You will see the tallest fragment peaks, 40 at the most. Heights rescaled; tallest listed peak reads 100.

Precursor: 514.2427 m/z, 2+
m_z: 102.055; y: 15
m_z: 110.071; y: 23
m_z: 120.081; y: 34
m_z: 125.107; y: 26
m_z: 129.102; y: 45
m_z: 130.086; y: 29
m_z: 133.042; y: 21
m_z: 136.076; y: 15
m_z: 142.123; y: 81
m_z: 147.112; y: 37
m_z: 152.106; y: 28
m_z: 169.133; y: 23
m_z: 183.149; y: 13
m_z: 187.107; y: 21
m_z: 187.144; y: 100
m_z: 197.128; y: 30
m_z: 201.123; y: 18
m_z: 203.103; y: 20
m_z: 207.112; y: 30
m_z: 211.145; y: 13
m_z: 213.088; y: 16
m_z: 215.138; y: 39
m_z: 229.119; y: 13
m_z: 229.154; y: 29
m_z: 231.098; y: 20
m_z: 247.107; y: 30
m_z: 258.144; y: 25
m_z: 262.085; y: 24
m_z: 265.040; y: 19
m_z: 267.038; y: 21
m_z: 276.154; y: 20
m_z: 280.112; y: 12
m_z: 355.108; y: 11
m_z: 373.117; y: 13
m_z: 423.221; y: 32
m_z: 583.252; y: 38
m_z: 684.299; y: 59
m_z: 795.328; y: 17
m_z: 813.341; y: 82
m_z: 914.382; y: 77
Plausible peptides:
1. LTENM[Oxidation]FEK	99%
Modifications: oxidation on M5
Chemical formula: C44H70N10O16S
Theoretical neutral mass: 1026.4692 Da
Error: +1.6 ppm
Share of listed intensity explained: 59%
Neutral mass: 1026.471 Da
Stretches of unproven order: N4-M5
Matched peaks:
m_z: 102.055; y: 15; label: immonium E
m_z: 110.071; y: 23; label: unknown
m_z: 120.081; y: 34; label: immonium F
m_z: 125.107; y: 26; label: unknown
m_z: 129.102; y: 45; label: y1-H2O
m_z: 130.086; y: 29; label: y1-NH3
m_z: 133.042; y: 21; label: unknown
m_z: 136.076; y: 15; label: unknown
m_z: 142.123; y: 81; label: unknown
m_z: 147.112; y: 37; label: y1
m_z: 152.106; y: 28; label: unknown
m_z: 169.133; y: 23; label: unknown
m_z: 183.149; y: 13; label: unknown
m_z: 187.107; y: 21; label: unknown
m_z: 187.144; y: 100; label: a2
m_z: 197.128; y: 30; label: b2-H2O
m_z: 201.123; y: 18; label: unknown
m_z: 203.103; y: 20; label: internal-TE-CO
m_z: 207.112; y: 30; label: unknown
m_z: 211.145; y: 13; label: unknown
m_z: 213.088; y: 16; label: internal-TE-H2O
m_z: 215.138; y: 39; label: b2
m_z: 229.119; y: 13; label: unknown
m_z: 229.154; y: 29; label: unknown
m_z: 231.098; y: 20; label: internal-TE
m_z: 247.107; y: 30; label: unknown
m_z: 258.144; y: 25; label: y2-H2O
m_z: 262.085; y: 24; label: internal-NM[Oxidation]
m_z: 265.040; y: 19; label: unknown
m_z: 267.038; y: 21; label: unknown
m_z: 276.154; y: 20; label: y2
m_z: 280.112; y: 12; label: unknown
m_z: 355.108; y: 11; label: unknown
m_z: 373.117; y: 13; label: unknown
m_z: 423.221; y: 32; label: y3
m_z: 583.252; y: 38; label: unknown
m_z: 684.299; y: 59; label: y5
m_z: 795.328; y: 17; label: y6-H2O
m_z: 813.341; y: 82; label: y6
m_z: 914.382; y: 77; label: y7

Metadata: enzyme=trypsin. Note that the instrument was Q Exactive. Fragment peaks have been charge-reduced to 1+ wherever their charge could be determined.